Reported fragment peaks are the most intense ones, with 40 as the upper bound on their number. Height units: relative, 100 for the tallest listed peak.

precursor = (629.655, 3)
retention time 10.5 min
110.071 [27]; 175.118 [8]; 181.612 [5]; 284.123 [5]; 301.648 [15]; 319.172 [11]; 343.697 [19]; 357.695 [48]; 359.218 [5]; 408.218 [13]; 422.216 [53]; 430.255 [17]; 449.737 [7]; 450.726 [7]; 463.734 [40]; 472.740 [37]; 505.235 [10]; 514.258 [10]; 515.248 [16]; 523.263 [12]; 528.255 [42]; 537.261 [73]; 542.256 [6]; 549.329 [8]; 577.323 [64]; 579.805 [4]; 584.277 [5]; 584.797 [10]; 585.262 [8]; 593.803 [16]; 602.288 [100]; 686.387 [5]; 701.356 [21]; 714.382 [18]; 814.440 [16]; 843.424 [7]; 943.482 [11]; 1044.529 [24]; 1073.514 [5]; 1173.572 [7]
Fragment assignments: 175.118 y(1), 319.172 y(3), 505.235 y(5), 602.288 y(6), 301.648 y(6) 2+, 701.356 y(7), 814.440 y(8), 943.482 y(9), 1044.529 y(10), 1173.572 y(11), 359.218 b(1), 430.255 b(2), 577.323 b(3), 714.382 b(4), 357.695 b(4) 2+, 843.424 b(5), 422.216 b(5) 2+, 472.740 b(6) 2+, 1073.514 b(7), 537.261 b(7) 2+, 593.803 b(8) 2+, 584.277 y(6)-H2O, 585.262 y(6)-NH3, 514.258 y(10)-NH3 2+, 463.734 b(6)-H2O 2+, 528.255 b(7)-H2O 2+, 584.797 b(8)-H2O 2+, 549.329 a(3), 686.387 a(4), 284.123 int(PGE), 110.071 imm(H)
Leading candidate: [TMT6plex]-EAFHETELVPGEGSR (99%)
Modifications: a TMT 6/10/11-plex tag on the N-terminus
Theoretical neutral mass: 1885.9373 Da
Explained intensity: 89%
Backbone bonds with an ion: 12 of 14
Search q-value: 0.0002
Order not shown by the fragments: G11-E12, G13-S14

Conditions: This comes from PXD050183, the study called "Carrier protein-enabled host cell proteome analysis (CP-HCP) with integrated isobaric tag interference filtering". The sample was taken from Escherichia coli. Sample details: strain: DH5-alpha; material: cell lysate digest; medium: LB broth. Enzymatic digestion was performed using trypsin. Acquired on Orbitrap Fusion with HCD.